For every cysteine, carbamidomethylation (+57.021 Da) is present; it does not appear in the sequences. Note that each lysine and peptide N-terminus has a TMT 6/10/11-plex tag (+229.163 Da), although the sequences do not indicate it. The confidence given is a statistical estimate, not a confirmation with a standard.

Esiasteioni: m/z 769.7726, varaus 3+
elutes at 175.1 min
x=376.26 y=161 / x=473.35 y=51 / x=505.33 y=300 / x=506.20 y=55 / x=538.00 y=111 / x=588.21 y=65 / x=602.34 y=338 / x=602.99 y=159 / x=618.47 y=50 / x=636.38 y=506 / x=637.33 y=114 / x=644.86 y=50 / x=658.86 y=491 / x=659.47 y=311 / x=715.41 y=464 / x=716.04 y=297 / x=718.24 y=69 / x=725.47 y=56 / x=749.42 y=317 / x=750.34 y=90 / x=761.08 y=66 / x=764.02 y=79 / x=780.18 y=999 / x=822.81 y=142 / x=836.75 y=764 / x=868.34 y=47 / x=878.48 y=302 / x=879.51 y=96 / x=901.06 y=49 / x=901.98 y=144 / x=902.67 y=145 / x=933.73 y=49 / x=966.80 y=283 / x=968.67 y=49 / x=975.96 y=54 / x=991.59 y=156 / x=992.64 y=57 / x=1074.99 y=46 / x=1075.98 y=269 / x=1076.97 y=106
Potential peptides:
- QKTEEELLEIMEK (more likely than not, 70%)
- QKTEEEILEIMEK (less likely, 30%)
These differ only by I and L, which have the same mass.
Assigned peaks (best match):
y1: 376.26
b4 2+: 473.35
y2: 505.33
y2 isotope: 506.20
b5 2+: 538.00
b6 2+: 602.34
y3-H2O: 618.47
y3: 636.38
y3 isotope: 637.33
b7 2+: 658.86
b8 2+ or b2: 715.41
y4: 749.42
y4 isotope: 750.34
precursor-H2O 3+: 764.02
b9 2+: 780.18
b10 2+: 836.75
y5: 878.48
y5 isotope: 879.51
b11 2+: 901.98
b12 2+ or y12-H2O 2+: 966.80
y6: 991.59
y6 isotope: 992.64

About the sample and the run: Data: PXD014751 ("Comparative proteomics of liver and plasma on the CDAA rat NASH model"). The sample was taken from Rattus norvegicus. Sample conditions: strain: Han Wistar (RjHan:WI); time: 12 weeks on diet; diet: CDAA and CSAA animals mixed in one TMT plex. The proteins were cleaved with trypsin. Precursors were fragmented using CID; instrument: Orbitrap Fusion Lumos. Fragment m/z values are accurate only to about 0.5.